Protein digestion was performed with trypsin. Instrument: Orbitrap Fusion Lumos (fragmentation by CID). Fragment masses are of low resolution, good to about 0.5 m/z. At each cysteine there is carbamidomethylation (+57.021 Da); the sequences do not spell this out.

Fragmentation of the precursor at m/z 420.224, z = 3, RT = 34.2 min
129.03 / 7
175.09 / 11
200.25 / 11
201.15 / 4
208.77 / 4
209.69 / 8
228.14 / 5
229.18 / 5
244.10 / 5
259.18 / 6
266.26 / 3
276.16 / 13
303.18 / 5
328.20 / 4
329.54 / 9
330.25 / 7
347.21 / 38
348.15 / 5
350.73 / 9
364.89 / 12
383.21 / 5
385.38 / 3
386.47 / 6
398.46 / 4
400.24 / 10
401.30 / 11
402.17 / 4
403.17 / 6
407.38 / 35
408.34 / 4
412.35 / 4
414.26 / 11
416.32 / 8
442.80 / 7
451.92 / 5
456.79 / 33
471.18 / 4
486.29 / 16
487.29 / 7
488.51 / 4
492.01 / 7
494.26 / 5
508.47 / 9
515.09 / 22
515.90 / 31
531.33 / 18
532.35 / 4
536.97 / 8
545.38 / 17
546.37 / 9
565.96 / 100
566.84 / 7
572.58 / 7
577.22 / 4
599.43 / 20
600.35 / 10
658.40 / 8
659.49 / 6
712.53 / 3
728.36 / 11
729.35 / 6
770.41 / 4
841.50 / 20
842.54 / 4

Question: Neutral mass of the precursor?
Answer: The expression (m/z − 1.00728) × 3 evaluates to 1257.650 Da.

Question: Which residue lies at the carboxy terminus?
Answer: R, that is, arginine.

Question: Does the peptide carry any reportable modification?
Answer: No modification to report.

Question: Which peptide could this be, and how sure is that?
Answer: GADIHAYLAATR
How sure: confident

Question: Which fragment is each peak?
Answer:
565.96: y(10)++
347.21: y(3)
456.79: b(9)++
841.50: b(8)
531.33: y(5)
276.16: y(2)
364.89: b(7)++
175.09: y(1)
414.26: precursor-H2O+++
728.36: b(7)
401.30: y(11)+++ or y(4)-NH3
400.24: y(4)-H2O
508.47: y(9)++
129.03: b(2)
259.18: y(2)-NH3
729.35: b(7) M+1
383.21: y(7)++
494.26: b(5)
451.92: y(8)++
244.10: b(3)
532.35: y(5) M+1
842.54: b(8) M+1

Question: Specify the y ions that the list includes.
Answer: y1, y2, y3, y5, y7, y8, y9 and y10.

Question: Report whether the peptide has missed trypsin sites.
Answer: Count: 0.

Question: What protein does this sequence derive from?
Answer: RecBCD enzyme subunit RecB (recB, U1GID2), residues 302 to 313.

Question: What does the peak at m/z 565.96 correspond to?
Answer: The peak at m/z 565.96 is the ion y(10)++, which here means the last 10 residues (DIHAYLAATR), charge 2+.